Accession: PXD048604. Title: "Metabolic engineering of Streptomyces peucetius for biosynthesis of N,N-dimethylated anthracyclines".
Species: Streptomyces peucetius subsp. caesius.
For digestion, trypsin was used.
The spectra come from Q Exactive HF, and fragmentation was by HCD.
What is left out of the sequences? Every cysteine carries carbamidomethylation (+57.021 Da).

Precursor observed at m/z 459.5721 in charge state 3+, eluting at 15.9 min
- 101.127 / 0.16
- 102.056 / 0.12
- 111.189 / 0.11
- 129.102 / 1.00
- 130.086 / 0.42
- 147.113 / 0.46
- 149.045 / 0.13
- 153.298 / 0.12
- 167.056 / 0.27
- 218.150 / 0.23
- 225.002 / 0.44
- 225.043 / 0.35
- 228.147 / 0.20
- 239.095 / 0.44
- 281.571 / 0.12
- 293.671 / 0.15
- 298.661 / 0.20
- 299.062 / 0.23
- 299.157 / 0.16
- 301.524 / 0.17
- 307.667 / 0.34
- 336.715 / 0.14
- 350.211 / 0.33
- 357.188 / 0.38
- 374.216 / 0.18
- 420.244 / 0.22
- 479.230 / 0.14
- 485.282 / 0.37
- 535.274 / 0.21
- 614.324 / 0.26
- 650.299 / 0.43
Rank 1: RAEKELDDTTAK
Match probability: 99%
Could also be: n/a
Formula: C56H97N17O23; Precursor error: +0.1 ppm; Share of listed intensity explained: 61%; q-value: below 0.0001; Taxon: Streptomyces peucetius; Residues whose order the peaks leave open: R1-A2
Fragment ions: 147.11 [y1], 218.15 [y2], 420.24 [y4], 535.27 [y5], 650.30 [y6], 228.15 [b2], 357.19 [b3], 485.28 [b4], 614.32 [b5], 307.67 [b5²⁺], 479.23 [b8²⁺], 129.10 [y1-H2O], 130.09 [y1-NH3], 298.66 [b5-H2O²⁺], 299.16 [b5-NH3²⁺], 102.06 [imm E]